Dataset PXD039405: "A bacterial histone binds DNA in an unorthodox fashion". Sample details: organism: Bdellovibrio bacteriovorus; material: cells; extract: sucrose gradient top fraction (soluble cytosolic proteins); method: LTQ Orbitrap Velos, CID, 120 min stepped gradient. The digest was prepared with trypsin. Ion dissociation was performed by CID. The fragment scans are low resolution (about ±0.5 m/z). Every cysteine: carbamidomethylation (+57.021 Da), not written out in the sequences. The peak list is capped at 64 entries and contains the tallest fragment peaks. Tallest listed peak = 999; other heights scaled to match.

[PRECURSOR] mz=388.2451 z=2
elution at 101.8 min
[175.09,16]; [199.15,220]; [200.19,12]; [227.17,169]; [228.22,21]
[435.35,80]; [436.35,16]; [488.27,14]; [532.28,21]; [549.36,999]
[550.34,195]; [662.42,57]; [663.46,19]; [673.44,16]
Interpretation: IILGFGR, 99%
Modifications: none; Chemical formula: C37H62N10O8; Calculated mass: 774.4752 Da; Precursor mass error: +0.6 ppm; Matched intensity: 91%; Source protein: ABC transporter ATP-binding protein (sunT, Q8F5R7); Precursor neutral mass: 774.476 Da; Order not shown by the fragments: L3-G6
Fragment assignments: y1 175.09; y5 549.36; y6 662.42; b2 227.17; y5-NH3 532.28; a2 199.15; y5 M+1 550.34; y6 M+1 663.46